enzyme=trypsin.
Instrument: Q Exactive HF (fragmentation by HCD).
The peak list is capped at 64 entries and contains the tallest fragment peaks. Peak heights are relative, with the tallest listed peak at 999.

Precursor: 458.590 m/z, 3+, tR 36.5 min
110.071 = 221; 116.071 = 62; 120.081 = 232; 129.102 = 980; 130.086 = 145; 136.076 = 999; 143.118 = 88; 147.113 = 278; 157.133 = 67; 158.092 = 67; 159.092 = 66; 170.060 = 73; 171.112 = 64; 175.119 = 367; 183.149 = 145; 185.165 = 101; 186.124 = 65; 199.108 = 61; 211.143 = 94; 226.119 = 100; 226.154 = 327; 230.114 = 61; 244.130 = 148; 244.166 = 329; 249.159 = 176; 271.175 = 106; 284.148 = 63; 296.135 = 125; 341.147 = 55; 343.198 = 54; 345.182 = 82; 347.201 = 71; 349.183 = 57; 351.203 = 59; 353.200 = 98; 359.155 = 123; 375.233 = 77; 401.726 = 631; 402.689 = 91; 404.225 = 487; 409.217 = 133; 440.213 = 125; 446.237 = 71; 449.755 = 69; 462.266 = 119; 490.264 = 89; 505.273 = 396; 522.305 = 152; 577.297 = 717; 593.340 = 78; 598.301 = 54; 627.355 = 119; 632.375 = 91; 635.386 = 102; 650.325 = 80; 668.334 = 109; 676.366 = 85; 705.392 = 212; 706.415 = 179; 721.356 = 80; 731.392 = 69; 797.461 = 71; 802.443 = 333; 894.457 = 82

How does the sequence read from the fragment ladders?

The precursor has m/z 458.590 and charge 3+, which gives a neutral mass of 1372.748 Da.

From the C-terminus, the y series, with water plus one proton (19.018) as its origin:
y1 175.119: +156.101 = R
y3 347.201: +172.082 = maybe A + T; order not shown
y4 404.225: +57.024 = G
y5 505.273: +101.048 = T
y6 668.334: +163.061 = Y
From the last y ion up to MH+: 705.42 = residues left unassigned

In the b series, reading runs from the N-terminus and begins at a proton (1.007):
b(n) 296.135: +295.128 = residues left unassigned
b(n) 409.217: +113.082 = L/I
b(n) 522.305: +113.088 = L/I
b(n) 635.386: +113.081 = L/I
b(n) 706.415: +71.029 = A

Result: (295.128 Da)LLLAYTG(172.082 Da)R, incomplete where a mass is shown. I and L are not distinguished.

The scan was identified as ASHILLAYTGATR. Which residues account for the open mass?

The gap of 295.128 is ASH, calculated 295.128.
The gap of 172.082 is AT, calculated 172.085.
Peptide mass: 1372.746 Da (calculated).

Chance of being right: 0.99
Peaks accounted for:
ion	m/z
imm(H)	110.071
imm(Y)	136.076
y1-NH3	158.092
y1	175.119
int TGA	230.114
y5-H2O++	244.130
b3	296.135
y3	347.201
y4	404.225
b4	409.217
y5	505.273
b5	522.305
b6	635.386
y6-H2O	650.325
y6	668.334
b7	706.415
y7-H2O	721.356